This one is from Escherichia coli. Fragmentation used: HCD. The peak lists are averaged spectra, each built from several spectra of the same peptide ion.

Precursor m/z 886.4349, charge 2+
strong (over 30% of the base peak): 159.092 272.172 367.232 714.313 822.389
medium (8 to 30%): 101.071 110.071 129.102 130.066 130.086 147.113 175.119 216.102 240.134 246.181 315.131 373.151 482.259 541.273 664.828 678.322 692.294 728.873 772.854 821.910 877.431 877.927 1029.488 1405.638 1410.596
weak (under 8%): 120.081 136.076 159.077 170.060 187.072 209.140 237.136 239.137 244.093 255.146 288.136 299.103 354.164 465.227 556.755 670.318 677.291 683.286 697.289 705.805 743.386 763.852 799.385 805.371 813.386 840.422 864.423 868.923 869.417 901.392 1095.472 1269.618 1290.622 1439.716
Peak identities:
ion	m/z
y(3)	367.232
y(4)	482.259
y(9)	1029.488
y(13)^2	728.873
b(3)	373.151
b(6)	743.386
b(11)	1290.622
b(12)	1405.638
y(11)-NH3	1269.618
y(13)-NH3	1439.716
a(2)	288.136
precursor-H2O^2	877.431
precursor-NH3^2	877.927
immonium Y	136.076
immonium W	159.092
Proposed peptide: WEGITRPYSAEDVVK with a sodium ion in place of a proton (+21.982 Da) (unlocalised) (90%)
Protein match: Isocitrate lyase (aceA, P0A9G6)